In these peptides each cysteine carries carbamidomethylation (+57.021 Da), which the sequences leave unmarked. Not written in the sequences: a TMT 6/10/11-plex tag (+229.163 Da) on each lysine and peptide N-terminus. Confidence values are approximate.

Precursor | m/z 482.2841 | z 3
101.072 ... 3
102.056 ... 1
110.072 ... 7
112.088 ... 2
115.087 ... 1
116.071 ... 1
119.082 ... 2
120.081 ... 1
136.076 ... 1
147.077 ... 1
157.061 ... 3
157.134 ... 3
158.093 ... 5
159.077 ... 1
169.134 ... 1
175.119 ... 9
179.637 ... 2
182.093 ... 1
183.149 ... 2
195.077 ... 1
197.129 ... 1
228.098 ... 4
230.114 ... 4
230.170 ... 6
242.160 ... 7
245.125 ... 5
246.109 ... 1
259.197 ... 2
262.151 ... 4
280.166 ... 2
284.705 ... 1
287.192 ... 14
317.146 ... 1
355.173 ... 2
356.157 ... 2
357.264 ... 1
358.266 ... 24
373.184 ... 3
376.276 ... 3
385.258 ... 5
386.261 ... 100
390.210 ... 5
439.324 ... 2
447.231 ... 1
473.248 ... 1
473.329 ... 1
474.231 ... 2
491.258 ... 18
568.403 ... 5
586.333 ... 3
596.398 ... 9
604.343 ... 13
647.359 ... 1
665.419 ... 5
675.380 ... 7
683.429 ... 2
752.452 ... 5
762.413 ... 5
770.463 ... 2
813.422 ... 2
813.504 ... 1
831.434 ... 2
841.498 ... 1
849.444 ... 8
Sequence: GVPISSALTQSR - high
Mods: only the fixed ones; Formula: C59[13C]4H110N17[15N]O20; Matched intensity: 83%; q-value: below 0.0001; Source protein: Nascent polypeptide-associated complex subunit alpha, muscle-specific form (Naca, P70670); Observed mass: 1443.830 Da
Interpreted peaks:
Q immonium	101.072
R-17 immonium	112.088
y1-17	158.093
SA internal	159.077
VP-28 internal	169.134
y1	175.119
VP internal	197.129
SSA-18 internal	228.098
TQ internal	230.114
whole tag	230.170
y2-17	245.125
SSA internal	246.109
a1	259.197
y2	262.151
b1	287.192
TQS internal	317.146
a2	358.266
y3-17	373.184
b2	386.261
y3	390.210
y4-18	473.248
y4-17	474.231
y4	491.258
a4	568.403
y5-18	586.333
b4	596.398
y5	604.343
b5-18	665.419
y6	675.380
b5	683.429
b6-18	752.452
y7	762.413
b6	770.463
a7	813.504
y8-18	831.434
b7	841.498
y8	849.444

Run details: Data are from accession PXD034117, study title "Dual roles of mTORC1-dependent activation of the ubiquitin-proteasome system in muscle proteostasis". Biological source: Mus musculus. Conditions of this sample: material: skeletal muscle. The digest was prepared with trypsin. The peptides were measured on Q Exactive HF.